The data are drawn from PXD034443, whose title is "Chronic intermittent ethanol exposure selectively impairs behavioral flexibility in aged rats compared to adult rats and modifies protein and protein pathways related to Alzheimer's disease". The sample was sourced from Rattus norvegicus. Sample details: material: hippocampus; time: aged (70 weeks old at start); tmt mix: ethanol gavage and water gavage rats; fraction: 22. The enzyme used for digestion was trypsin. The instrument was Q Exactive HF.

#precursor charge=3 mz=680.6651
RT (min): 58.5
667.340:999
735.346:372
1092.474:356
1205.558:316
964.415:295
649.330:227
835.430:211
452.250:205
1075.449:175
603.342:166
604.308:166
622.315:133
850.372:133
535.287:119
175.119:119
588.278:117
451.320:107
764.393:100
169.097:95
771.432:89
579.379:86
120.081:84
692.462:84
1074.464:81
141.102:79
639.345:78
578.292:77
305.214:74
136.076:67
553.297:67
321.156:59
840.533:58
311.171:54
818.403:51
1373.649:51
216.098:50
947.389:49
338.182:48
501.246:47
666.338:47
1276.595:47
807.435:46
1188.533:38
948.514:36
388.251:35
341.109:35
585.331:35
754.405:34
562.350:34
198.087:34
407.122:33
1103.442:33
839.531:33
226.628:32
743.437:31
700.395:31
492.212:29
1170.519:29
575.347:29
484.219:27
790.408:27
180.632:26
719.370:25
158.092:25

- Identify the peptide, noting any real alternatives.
  (tmtpro)-M(ox)TNPAIQNDFSYYR (high, 99%)

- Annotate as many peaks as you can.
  [(120.08, "imm(F)"), (136.08, "imm(Y)"), (141.10, "int. PA-CO"), (158.09, "y1-NH3"), (169.10, "int. PA"), (175.12, "y1"), (198.09, "int. TN-H2O"), (216.10, "int. TN"), (305.21, "whole tag"), (321.16, "y2-NH3"), (338.18, "y2"), (452.25, "b1"), (484.22, "y3-NH3"), (501.25, "y3"), (535.29, "b2-H2O"), (553.30, "b2"), (588.28, "y4"), (603.34, "b3-CH4SO"), (639.35, "a3"), (649.33, "b3-H2O"), (667.34, "b3"), (700.40, "b4-CH4SO"), (735.35, "y5"), (764.39, "b4"), (771.43, "b5-CH4SO"), (807.44, "a5"), (818.40, "b5-NH3"), (835.43, "b5"), (850.37, "y6"), (947.39, "y7-NH3"), (948.51, "b6"), (964.42, "y7"), (1074.46, "y8-H2O"), (1075.45, "y8-NH3"), (1092.47, "y8"), (1188.53, "y9-NH3"), (1205.56, "y9"), (1276.60, "y10"), (1373.65, "y11")]

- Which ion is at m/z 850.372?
  The ion observed at m/z 850.372 is y6. It represents the last 6 residues (DFSYYR), charge 1+.

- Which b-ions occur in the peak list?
  b1, b2, b3, b4, b5 and b6.